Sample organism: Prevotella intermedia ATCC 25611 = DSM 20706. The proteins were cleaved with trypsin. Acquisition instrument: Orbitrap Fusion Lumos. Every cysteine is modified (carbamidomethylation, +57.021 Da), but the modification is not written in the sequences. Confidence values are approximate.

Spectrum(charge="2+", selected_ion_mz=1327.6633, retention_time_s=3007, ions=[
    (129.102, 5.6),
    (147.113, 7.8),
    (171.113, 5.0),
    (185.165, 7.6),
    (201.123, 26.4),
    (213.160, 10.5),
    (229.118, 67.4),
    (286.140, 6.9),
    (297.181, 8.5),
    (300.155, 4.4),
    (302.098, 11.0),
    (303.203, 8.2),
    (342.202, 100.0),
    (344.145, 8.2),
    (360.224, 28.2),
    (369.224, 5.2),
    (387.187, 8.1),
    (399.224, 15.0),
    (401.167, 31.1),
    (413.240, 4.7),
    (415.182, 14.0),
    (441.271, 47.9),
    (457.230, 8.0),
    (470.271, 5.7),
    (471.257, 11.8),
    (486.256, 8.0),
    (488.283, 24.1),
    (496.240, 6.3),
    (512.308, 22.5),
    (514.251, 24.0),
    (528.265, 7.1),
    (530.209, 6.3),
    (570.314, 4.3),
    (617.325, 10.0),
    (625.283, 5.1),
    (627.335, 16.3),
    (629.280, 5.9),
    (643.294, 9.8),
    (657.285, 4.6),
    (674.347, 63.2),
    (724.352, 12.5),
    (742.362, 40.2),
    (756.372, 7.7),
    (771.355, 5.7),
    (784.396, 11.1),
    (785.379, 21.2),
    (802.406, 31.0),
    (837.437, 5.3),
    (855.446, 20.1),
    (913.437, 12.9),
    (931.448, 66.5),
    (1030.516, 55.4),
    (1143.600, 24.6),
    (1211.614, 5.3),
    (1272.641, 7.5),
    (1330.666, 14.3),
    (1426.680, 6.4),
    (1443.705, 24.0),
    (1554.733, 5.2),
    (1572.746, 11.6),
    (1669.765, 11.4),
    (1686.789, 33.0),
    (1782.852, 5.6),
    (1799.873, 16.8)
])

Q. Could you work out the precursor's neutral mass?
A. 2653.312 Da = 2 × (m/z − 1.00728).

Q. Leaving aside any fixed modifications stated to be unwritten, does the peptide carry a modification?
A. No, there is none to report.

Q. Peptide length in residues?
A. Its length is 25 residues.

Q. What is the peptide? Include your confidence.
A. DIIVADDIINENGEIVEQGEQGGVK [secure]

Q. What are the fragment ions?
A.
* 129.10 = y1-H2O
* 147.11 = y1
* 171.11 = internal VA
* 185.17 = internal IV-CO
* 201.12 = a2
* 213.16 = internal IV
* 229.12 = b2
* 286.14 = internal VAD
* 300.16 = internal GEI
* 302.10 = internal ADD
* 303.20 = y3
* 342.20 = b3
* 344.15 = internal DDI
* 360.22 = y4
* 399.22 = internal IVAD
* 401.17 = internal VADD
* 415.18 = internal ADDI
* 441.27 = b4
* 457.23 = internal DDII
* 471.26 = y5-NH3
* 488.28 = y5
* 512.31 = b5
* 617.33 = y6
* 627.34 = b6
* 674.35 = y7
* 724.35 = b7-H2O
* 742.36 = b7
* 784.40 = y8-H2O
* 785.38 = y8-NH3
* 802.41 = y8
* 837.44 = b8-H2O
* 855.45 = b8
* 913.44 = y9-H2O
* 931.45 = y9
* 1030.52 = y10
* 1143.60 = y11
* 1211.61 = b11
* 1272.64 = y12
* 1426.68 = y14-NH3
* 1443.71 = y14
* 1554.73 = y15-H2O
* 1572.75 = y15
* 1669.77 = y16-NH3
* 1686.79 = y16
* 1782.85 = y17-NH3
* 1799.87 = y17

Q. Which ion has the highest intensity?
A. Ion b3 is the peak at m/z 342.202: the first 3 residues (DII), charge 1+.

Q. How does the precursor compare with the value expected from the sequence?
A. Theory gives m/z 1327.6614; the error is then +1.4 ppm.